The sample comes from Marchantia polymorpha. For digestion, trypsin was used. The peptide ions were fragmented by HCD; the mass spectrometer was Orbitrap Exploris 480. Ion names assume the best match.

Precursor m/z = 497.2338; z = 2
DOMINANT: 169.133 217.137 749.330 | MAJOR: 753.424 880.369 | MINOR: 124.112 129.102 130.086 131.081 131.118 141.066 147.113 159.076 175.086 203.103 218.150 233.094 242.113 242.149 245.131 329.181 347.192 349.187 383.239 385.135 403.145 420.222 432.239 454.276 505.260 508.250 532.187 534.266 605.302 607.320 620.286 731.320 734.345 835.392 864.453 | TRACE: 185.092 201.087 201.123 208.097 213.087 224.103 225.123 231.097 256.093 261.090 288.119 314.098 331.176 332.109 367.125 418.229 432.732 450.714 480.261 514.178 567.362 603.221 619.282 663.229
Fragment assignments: y1 at 147.113 | y2 at 218.150 | y3 at 347.192 | y4 at 418.229 | y5 at 505.260 | y6 at 620.286 | y7 at 749.330 | y8 at 880.369 | b2 at 245.131 | y1-H2O at 129.102 | y1-NH3 at 130.086 | y2-NH3 at 201.123 | y3-H2O at 329.181 | y7-H2O at 731.320 | a2 at 217.137 | SA-CO internal at 131.081 | SA-H2O internal at 141.066 | SA internal at 159.076 | AE internal at 201.087 | ME-CO internal at 233.094 | ME internal at 261.090 | SAE internal at 288.119 | EDS-H2O internal at 314.098 | EDS internal at 332.109 | EDSA internal at 403.145
Proposed sequence: LMEDSAEAK
Reliability: 90%
Runners-up: none
PTMs: none
Theoretical neutral mass: 992.4485 Da
Intensity explained: 52%
Bond coverage: 8 of 8
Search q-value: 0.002
Stretches of unproven order: none
Likely also present: LQGEIAHVK, 2+, precursor 497.79. Ions: b2 at 242.149 | y3 at 383.239 | y4 at 454.276 | y5 at 567.362 | y7 at 753.424